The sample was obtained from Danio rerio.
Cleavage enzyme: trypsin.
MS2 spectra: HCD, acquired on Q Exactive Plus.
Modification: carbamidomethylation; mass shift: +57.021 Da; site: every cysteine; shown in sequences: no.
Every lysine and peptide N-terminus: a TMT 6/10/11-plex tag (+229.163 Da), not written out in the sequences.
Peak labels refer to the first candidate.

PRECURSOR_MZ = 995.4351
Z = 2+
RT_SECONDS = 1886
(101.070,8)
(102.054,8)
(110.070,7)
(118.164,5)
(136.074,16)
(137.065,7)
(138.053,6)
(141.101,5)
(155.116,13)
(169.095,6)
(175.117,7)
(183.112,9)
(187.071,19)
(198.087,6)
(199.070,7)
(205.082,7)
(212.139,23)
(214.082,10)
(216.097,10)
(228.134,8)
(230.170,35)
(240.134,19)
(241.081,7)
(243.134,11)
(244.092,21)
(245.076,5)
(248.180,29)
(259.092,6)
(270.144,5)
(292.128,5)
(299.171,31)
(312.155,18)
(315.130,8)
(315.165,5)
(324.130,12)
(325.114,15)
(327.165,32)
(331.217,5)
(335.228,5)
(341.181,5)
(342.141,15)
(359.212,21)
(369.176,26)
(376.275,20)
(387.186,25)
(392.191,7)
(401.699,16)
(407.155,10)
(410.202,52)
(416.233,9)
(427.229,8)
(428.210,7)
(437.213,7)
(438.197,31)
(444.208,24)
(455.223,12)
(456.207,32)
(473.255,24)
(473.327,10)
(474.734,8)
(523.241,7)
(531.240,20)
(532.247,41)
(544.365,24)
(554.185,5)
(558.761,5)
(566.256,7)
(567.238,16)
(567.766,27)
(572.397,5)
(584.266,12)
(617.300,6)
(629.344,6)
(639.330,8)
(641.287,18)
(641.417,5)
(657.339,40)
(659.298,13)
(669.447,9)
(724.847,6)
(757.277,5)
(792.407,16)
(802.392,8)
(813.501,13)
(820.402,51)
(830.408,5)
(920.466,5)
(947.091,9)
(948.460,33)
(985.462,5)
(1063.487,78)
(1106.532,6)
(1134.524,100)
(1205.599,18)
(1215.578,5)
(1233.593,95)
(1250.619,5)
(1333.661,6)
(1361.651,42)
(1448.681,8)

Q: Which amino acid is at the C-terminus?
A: G (glycine).

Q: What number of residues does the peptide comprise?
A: 17 residues long.

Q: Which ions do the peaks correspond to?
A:
y2: 205.082
y7: 757.277
b1: 359.212
b2: 416.233
b3: 473.255
b5: 657.339
b6: 820.402
b7: 948.460
b8: 1063.487
b9: 1134.524
b10: 1233.593
b11: 1361.651
b12: 1448.681
y2-18: 187.071
y4-98: 387.186
y5-98: 444.208
y6-98: 531.240
y7-98: 659.298
b5-18: 639.330
b6-18: 802.392
b10-18: 1215.578
a1: 331.217
a5: 629.344
a6: 792.407
a7: 920.466
a9: 1106.532
a10: 1205.599
a11: 1333.661
internal QS-18: 198.087
internal QS: 216.097
internal VQ: 228.134
internal LE: 243.134
internal QD: 244.092
internal YQ: 292.128
internal AVQ: 299.171
internal QDA: 315.130
internal VQS: 315.165
internal YQD: 407.155
Q immonium: 101.070
E immonium: 102.054
Y immonium: 136.074
cleaved tag: 230.170

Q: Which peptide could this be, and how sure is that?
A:
#1 EGGPSYQDAVQSGS[Phospho]LEG [near certain, 99%]

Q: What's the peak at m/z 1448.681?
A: The peak at m/z 1448.681 is assigned to b12, which represents the first 12 residues (EGGPSYQDAVQS), charge 1+.

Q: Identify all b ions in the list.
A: b1, b2, b3, b5, b6, b7, b8, b9, b10, b11 and b12.

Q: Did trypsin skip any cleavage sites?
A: The peptide contains none.